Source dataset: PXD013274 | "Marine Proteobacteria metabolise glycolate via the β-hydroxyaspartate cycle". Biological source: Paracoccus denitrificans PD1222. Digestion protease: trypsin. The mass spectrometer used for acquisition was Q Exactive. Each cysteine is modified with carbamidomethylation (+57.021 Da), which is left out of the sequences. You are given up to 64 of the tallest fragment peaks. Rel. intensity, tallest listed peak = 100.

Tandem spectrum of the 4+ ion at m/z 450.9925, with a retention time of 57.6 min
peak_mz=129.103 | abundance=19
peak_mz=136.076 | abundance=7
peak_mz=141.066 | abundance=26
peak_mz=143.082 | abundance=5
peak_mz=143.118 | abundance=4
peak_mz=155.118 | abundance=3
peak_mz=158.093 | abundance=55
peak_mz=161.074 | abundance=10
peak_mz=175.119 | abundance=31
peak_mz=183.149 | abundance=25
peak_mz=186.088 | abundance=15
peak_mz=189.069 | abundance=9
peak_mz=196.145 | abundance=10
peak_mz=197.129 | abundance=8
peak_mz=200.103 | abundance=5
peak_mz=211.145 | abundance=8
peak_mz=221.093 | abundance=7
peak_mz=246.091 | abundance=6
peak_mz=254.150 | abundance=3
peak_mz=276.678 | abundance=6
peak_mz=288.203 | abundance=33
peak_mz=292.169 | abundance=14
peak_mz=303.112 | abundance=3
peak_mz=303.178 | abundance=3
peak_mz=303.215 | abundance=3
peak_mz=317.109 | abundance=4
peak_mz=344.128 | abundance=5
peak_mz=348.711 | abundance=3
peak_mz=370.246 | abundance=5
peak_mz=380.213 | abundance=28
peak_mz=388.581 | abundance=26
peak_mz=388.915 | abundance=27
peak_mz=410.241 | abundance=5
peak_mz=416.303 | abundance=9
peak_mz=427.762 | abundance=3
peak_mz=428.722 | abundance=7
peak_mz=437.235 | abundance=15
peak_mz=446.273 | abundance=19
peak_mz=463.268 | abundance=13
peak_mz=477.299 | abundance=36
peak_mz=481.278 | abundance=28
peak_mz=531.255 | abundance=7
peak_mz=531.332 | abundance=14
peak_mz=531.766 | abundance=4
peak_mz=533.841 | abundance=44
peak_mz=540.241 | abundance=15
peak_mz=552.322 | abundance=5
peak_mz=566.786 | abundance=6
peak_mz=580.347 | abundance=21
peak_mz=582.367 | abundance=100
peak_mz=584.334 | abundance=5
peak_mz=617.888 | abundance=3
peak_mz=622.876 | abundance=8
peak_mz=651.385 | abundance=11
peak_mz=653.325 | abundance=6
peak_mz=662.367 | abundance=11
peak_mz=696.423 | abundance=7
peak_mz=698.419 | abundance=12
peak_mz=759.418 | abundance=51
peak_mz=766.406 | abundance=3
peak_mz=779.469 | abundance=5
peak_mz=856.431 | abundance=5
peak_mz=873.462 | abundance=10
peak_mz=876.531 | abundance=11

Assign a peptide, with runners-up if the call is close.
EGLKAVAAGMNPMDLKR [99%]

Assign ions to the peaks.
y1-17	158.093
y6	759.418
y1	175.119
y6^2+	380.213
b5-18	481.278
b6-18	580.347
y7^2+	437.235
y5	662.367
b7-18	651.385
y7	873.462
y3	416.303
y7-17^2+	428.722
y10^2+	566.786
y7-17	856.431
PMD internal	344.128
AAG internal	200.103
b4-18	410.241
GLKA internal	370.246
GMN internal	303.112
y2	303.215

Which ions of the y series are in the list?
y1, y2, y3, y5, y6, y7 and y10.